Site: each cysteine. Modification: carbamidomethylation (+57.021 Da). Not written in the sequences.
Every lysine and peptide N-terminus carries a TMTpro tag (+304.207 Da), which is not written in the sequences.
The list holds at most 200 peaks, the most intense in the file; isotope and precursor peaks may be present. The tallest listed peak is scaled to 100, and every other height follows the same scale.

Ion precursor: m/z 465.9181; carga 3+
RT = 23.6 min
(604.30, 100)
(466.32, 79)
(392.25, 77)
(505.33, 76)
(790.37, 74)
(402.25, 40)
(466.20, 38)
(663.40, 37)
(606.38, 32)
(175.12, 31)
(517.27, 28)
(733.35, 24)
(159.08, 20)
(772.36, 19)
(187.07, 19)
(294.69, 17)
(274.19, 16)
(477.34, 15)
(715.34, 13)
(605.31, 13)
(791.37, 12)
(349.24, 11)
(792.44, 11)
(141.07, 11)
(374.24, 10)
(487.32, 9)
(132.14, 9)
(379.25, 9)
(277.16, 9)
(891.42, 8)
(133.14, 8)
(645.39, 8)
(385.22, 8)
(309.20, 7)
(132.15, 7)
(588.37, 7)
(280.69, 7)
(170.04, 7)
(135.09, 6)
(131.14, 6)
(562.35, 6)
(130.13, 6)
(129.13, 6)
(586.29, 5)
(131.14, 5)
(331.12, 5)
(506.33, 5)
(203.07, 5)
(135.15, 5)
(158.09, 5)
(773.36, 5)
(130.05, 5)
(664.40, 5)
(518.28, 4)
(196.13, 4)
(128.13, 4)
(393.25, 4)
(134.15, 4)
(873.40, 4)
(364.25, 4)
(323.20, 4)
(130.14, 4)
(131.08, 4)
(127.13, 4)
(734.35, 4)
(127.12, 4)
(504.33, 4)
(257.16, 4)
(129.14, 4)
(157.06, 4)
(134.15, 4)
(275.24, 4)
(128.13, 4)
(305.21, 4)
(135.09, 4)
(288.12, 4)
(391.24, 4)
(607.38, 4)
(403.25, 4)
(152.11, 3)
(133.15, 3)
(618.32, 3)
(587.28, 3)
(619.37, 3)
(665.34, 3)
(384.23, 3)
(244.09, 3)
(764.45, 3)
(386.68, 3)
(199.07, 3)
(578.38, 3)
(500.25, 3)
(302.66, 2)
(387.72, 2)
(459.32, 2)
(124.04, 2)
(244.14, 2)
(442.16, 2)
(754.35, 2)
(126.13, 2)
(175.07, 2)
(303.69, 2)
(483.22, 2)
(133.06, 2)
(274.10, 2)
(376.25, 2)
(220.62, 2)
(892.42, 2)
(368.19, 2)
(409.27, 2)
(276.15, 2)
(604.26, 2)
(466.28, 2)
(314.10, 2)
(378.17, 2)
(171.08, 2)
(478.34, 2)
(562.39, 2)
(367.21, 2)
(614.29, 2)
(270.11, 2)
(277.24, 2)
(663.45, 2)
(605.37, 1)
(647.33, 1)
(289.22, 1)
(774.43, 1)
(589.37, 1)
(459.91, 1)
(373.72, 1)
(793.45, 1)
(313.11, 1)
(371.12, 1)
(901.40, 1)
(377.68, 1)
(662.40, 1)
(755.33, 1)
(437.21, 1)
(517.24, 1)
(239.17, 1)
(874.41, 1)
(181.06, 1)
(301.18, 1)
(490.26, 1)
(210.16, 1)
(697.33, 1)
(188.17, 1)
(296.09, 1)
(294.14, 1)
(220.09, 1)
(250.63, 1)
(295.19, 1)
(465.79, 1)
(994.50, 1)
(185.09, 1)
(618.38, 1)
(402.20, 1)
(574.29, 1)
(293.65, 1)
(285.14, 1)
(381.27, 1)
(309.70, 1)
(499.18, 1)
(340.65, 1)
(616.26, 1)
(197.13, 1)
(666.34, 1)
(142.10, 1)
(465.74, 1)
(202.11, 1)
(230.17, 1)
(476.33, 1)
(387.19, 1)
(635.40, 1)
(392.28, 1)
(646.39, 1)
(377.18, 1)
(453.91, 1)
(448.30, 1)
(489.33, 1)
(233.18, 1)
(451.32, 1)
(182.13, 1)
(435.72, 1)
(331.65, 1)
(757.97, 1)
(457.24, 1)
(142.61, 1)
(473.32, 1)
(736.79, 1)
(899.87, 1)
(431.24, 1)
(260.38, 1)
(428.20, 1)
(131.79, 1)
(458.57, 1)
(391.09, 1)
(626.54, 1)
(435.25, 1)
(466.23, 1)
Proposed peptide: SLTGESDQVR
Confidence in the match: confident, 99%
Also possible: none
Modified residues: only the fixed ones; Elemental formula: C51[13C]7H99N15[15N]2O22; Theoretical neutral mass: 1394.7326 Da; Share of listed intensity explained: 72%; Bonds covered: 9 of 9; Source protein: Plasma membrane calcium-transporting ATPase 2 (Atp2b2, Q9R0K7); Location: 240-249; Taxon: Mus musculus; Order taken from the database: none
Fragment ions: 126.13 = reporter, 127.12 = reporter, 127.13 = reporter, 128.13 = reporter, 128.13 = reporter, 129.13 = reporter, 129.14 = reporter, 130.13 = reporter, 130.14 = reporter, 131.08 = internal TG-CO, 131.14 = reporter, 131.14 = reporter, 132.14 = reporter, 132.15 = reporter, 133.14 = reporter, 133.15 = reporter, 134.15 = reporter, 134.15 = reporter, 135.15 = reporter, 141.07 = internal TG-H2O, 158.09 = y1-NH3, 159.08 = internal TG, 175.07 = internal SD-CO, 175.12 = y1, 187.07 = internal GE, 203.07 = internal SD, 244.09 = internal DQ, 250.63 = y4-NH3++, 257.16 = y2-NH3, 270.11 = internal TGE-H2O, 274.10 = internal GES, 274.19 = y2, 288.12 = internal TGE, 293.65 = y5-H2O++, 294.14 = y5-NH3++, 302.66 = y5++, 305.21 = whole tag, 313.11 = internal SDQ-H2O, 331.12 = internal SDQ, 364.25 = a1, 384.23 = y3-H2O, 385.22 = y3-NH3, 386.68 = y7-H2O++, 387.19 = y7-H2O++ isotope, 392.25 = b1, 393.25 = b1 isotope, 402.25 = y3, 403.25 = y3 isotope, 437.21 = y8-H2O++, 459.91 = precursor-H2O+++, 477.34 = a2, 478.34 = a2 isotope, 487.32 = b2-H2O, 500.25 = y4-NH3, 505.33 = b2, 506.33 = b2 isotope, 517.27 = y4, 518.28 = y4 isotope, 578.38 = a3, 586.29 = y5-H2O, 587.28 = y5-NH3, 588.37 = b3-H2O, 589.37 = b3-H2O isotope, 604.30 = y5, 605.31 = y5 isotope, 606.38 = b3, 607.38 = b3 isotope, 635.40 = a4, 645.39 = b4-H2O, 646.39 = b4-H2O isotope, 663.40 = b4, 664.40 = b4 isotope, 715.34 = y6-H2O, 733.35 = y6, 734.35 = y6 isotope, 764.45 = a5, 772.36 = y7-H2O, 773.36 = y7-H2O isotope, 774.43 = b5-H2O, 790.37 = y7, 791.37 = y7 isotope, 792.44 = b5, 793.45 = b5 isotope, 873.40 = y8-H2O, 874.41 = y8-H2O isotope, 891.42 = y8, 892.42 = y8 isotope, 994.50 = b7

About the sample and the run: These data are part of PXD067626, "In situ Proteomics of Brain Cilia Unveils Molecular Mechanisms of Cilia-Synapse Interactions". The material is from Mus musculus. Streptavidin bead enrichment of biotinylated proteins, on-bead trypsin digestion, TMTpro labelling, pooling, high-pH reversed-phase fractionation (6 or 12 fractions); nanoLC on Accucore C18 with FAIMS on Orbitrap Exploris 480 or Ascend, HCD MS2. Sample conditions: extract: streptavidin-enriched biotinylated proteins; fraction: fraction 2. Protein cleavage by trypsin. The experiment used HCD for fragmentation.